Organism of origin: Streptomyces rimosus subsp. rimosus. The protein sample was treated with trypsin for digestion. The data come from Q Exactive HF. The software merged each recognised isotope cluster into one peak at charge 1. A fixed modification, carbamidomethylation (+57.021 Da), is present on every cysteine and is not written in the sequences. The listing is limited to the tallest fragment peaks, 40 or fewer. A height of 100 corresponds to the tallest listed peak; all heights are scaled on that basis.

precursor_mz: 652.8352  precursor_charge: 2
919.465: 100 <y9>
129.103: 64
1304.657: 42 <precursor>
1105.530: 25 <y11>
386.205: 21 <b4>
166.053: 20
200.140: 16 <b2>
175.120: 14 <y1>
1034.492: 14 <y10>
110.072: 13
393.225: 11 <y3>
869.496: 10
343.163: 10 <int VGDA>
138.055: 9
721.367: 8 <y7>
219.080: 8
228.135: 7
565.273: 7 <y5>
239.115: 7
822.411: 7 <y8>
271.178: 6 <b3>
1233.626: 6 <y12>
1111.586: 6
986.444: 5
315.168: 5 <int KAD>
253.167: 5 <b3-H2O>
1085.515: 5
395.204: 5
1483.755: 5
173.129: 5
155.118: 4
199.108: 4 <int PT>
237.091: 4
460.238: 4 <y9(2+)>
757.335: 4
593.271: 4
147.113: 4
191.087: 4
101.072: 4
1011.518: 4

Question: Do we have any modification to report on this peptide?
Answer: Modifications to report: none.

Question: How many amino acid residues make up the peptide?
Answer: Number of residues: 13.

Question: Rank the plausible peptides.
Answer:
#1 AKADPTGVGDAFR | 0.99